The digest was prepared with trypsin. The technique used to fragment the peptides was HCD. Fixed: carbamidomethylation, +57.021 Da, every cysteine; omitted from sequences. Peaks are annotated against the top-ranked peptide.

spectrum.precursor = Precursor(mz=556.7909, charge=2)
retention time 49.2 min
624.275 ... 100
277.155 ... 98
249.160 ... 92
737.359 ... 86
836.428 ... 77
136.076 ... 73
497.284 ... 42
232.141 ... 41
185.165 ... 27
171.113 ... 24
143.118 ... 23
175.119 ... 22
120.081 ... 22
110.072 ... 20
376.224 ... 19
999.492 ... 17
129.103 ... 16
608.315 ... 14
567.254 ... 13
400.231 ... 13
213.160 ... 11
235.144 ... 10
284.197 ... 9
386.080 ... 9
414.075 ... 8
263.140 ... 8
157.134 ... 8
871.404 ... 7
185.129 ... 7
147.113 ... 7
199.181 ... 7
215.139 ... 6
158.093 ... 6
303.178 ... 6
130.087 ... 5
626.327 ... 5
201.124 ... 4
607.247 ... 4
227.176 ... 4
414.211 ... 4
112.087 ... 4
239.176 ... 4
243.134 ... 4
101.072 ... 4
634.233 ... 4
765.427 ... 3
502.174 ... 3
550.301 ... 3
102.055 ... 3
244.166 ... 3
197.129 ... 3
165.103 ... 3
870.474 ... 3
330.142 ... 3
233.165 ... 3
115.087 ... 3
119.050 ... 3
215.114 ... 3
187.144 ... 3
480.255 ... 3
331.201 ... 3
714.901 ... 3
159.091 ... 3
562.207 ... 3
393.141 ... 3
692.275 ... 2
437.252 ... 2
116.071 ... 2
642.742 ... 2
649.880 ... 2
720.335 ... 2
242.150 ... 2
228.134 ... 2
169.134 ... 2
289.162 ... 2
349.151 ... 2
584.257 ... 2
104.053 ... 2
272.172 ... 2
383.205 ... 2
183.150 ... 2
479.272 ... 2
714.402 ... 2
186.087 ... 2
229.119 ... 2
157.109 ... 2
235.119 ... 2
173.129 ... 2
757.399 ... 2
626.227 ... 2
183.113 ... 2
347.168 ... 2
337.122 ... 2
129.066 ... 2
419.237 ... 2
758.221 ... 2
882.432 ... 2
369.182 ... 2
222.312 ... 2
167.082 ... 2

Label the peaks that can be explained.
Imm-R-NH3 112.087 | Imm-Y 136.076 | internal IG-CO 143.118 | y(1)-H2O 157.109 | y(1)-NH3 158.093 | internal IG 171.113 | y(1) 175.119 | internal VI-CO 185.165 | internal VI 213.160 | y(2)-NH3 215.114 | internal IGG 228.134 | y(2) 232.141 | internal YV-CO 235.144 | a(2) 249.160 | internal YV 263.140 | b(2) 277.155 | y(3)-NH3 330.142 | y(3) 347.168 | y(7)²⁺ 369.182 | b(3) 376.224 | internal GGYD 393.141 | y(5) 567.254 | y(6)-NH3 607.247 | y(6) 624.275 | y(7)-NH3 720.335 | y(7) 737.359 | y(8) 836.428 | y(9) 999.492

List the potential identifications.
{"IYVIGGYDGR": "99%"}